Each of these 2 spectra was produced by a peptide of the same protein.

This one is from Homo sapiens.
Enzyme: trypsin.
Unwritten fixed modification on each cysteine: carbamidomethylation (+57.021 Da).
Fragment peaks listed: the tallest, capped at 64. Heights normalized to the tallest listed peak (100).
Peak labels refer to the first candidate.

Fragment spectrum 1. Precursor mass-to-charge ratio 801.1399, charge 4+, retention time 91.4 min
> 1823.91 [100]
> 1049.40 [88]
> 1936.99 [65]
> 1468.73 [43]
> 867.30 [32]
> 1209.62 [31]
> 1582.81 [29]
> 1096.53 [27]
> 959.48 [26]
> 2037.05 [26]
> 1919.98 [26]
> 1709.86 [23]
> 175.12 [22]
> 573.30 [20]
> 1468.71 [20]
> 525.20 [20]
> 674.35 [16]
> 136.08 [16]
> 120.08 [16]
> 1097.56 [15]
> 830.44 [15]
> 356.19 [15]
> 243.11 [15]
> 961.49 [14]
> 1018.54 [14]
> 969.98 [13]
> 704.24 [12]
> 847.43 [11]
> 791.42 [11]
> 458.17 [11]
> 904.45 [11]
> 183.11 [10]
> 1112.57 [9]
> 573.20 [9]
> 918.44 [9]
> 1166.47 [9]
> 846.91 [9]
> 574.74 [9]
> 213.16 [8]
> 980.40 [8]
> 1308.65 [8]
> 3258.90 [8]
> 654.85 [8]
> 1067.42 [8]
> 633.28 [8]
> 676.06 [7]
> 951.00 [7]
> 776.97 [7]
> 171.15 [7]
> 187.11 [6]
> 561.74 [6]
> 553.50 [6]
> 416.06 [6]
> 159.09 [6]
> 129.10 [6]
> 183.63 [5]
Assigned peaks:
175.12,y1
573.30,y5
674.35,y6
830.44,y7
959.48,y8
1096.53,y9
1209.62,y10
654.85,y11^2
1468.73,y12
1709.86,y14
1823.91,y15
1936.99,y16
1018.54,y17^2
704.24,b6
867.30,b7
1067.42,b9
1919.98,y16-17
1049.40,b9-18
187.11,internal SV
213.16,internal VL
243.11,internal NQ
356.19,internal LNQ
573.20,internal PCAED
136.08,Y immonium
Assignment: MPCAEDYLSVVLNQLCVLHEK[Formyl]TPVSDR (confidence 0.90)

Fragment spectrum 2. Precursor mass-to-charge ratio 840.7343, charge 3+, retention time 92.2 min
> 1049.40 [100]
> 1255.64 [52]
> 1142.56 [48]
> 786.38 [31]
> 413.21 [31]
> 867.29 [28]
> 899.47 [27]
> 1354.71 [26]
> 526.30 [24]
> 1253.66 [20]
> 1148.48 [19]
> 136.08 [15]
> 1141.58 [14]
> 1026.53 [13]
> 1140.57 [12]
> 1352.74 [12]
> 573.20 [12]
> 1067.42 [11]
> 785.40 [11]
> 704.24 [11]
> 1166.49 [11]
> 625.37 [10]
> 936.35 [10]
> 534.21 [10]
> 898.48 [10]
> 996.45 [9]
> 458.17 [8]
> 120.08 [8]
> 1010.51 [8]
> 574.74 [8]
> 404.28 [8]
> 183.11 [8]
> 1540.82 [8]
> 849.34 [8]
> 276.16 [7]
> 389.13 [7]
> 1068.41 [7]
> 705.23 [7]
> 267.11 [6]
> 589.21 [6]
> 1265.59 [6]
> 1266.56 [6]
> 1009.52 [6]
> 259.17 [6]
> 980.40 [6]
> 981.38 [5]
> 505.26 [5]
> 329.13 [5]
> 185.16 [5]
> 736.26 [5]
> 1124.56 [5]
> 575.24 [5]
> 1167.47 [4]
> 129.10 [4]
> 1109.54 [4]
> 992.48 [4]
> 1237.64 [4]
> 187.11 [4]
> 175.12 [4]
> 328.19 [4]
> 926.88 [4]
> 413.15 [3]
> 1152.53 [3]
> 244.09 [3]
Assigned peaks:
276.16,y2
413.21,y3
526.30,y4
625.37,y5
785.40,y6
898.48,y7
1142.56,y9
1255.64,y10
1354.71,y11
1540.82,y13
389.13,b3
589.21,b5
704.24,b6
1067.42,b9
1166.49,b10
129.10,y1-18
1009.52,y8-18
1010.51,y8-17
505.26,y8-18^2
1237.64,y10-18
1049.40,b9-18
1148.48,b10-18
187.11,internal SV
267.11,internal HE
328.19,internal VLN[Deamidated]
329.13,internal PCA
458.17,internal PCAE
573.20,internal PCAED
736.26,internal PCAEDY
136.08,Y immonium
Assignment: MPCAEDYLSVVLN[Deamidated]Q[Deamidated]LCVLHEK (confidence 0.95)

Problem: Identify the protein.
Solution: Albumin (ALB, P02768).

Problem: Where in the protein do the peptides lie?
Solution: MPCAEDYLSVVLNQLCVLHEK (470-490), MPCAEDYLSVVLNQLCVLHEKTPVSDR (470-496).

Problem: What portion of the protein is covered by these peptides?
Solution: 4%, that is 27 of 609 residues.